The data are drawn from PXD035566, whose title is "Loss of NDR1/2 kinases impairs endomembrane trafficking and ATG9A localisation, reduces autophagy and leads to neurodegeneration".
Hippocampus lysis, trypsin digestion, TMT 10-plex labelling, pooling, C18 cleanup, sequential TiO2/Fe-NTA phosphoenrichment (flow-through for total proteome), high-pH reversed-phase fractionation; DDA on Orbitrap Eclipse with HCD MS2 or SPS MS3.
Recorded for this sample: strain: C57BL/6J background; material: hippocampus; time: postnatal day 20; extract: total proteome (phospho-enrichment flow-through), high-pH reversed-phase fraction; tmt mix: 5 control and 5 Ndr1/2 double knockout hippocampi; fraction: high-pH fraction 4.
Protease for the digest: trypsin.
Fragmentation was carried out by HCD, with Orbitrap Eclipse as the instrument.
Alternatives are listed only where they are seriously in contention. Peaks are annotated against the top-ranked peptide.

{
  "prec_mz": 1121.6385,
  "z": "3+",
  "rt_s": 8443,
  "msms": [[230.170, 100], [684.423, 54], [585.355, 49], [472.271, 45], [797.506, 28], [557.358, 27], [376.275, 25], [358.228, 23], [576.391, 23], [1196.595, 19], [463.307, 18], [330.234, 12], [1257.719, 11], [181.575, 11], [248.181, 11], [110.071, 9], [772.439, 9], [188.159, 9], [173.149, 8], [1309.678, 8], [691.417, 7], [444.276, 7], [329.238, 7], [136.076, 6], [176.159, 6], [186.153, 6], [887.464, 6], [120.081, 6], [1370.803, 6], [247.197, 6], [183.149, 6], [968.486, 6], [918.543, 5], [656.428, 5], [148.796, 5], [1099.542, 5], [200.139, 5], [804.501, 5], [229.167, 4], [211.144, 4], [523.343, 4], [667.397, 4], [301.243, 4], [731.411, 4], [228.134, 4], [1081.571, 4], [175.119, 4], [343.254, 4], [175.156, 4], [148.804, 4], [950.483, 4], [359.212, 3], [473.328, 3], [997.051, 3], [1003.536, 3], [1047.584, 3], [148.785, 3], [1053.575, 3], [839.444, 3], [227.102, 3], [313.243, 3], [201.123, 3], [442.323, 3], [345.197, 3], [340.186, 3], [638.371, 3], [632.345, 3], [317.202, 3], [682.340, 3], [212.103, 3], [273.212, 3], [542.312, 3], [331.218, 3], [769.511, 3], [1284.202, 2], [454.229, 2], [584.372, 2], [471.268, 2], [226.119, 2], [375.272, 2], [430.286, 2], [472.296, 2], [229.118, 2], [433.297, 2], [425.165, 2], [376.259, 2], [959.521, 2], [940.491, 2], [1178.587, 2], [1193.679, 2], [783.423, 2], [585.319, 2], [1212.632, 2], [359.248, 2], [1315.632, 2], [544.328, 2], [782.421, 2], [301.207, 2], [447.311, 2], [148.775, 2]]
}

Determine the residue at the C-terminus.
K, that is, lysine.

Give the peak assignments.
* 376.275 = y1 +K(+229.16)
* 463.307 = y2 +S
* 576.391 = y3 +L
* 691.417 = y4 +D
* 804.501 = y5 +L
* 918.543 = y6 +N
* 1047.584 = y7 +E
* 1257.719 = y9 +PL
* 1370.803 = y10 +L
* 358.228 = b1 +(+229.16)-Q
* 472.271 = b2 +N
* 585.355 = b3 +I
* 684.423 = b4 +V
* 797.506 = b5 +L
* 997.051 = b14++
* 359.248 = y1-NH3
* 667.397 = b4-NH3
* 330.234 = a1
* 444.276 = a2
* 557.358 = a3
* 656.428 = a4
* 769.511 = a5
* 183.149 = internal-LP-CO
* 200.139 = internal-NI-CO
* 201.123 = internal-LS
* 211.144 = internal-LP
* 228.134 = internal-NI
* 229.118 = internal-LD
* 340.186 = internal-PLE
* 425.165 = internal-PPDD
* 454.229 = internal-PLEN
* 544.328 = internal-K(+229.16)GE
* 682.340 = internal-PLENLD
* 782.421 = internal-PPDDK(+229.16)
* 839.444 = internal-PPDDK(+229.16)G
* 230.170 = intact tag

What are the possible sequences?
#1 (+229.16)-QNIVLPPDDK(+229.16)GELDLPLENLDLSK(+229.16), almost certain, 99%

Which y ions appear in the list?
y1, y2, y3, y4, y5, y6, y7, y9 and y10.

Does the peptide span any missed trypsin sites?
Yes; the enzyme missed 1, after K10.

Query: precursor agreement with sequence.
Calculated m/z 1121.6391 implies an error of -0.5 ppm.